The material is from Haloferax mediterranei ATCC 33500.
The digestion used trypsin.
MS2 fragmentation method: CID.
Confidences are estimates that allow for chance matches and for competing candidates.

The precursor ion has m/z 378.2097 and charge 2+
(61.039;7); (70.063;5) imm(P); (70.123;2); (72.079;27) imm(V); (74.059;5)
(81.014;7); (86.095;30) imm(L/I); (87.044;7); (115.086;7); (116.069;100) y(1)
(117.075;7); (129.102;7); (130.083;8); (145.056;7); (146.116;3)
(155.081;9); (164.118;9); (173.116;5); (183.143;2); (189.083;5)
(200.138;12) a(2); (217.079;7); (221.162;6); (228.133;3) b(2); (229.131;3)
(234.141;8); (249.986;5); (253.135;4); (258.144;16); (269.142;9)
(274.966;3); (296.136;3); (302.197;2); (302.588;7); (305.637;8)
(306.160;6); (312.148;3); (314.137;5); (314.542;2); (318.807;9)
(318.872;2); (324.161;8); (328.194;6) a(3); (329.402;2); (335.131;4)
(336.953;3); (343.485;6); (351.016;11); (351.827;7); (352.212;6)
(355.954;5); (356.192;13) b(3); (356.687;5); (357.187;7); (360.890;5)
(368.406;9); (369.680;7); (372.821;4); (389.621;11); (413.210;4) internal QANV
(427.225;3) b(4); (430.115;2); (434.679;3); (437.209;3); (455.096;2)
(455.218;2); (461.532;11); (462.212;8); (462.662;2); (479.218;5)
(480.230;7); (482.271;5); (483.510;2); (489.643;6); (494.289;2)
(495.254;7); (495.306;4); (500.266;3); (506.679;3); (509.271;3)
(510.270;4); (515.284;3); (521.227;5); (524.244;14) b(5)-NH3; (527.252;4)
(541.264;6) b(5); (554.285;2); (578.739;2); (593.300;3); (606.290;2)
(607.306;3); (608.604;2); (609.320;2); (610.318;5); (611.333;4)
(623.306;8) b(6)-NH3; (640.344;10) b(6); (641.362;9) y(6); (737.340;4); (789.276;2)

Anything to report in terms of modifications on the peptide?
Negative.

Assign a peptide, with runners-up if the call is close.
1. NIQANVP [fairly confident]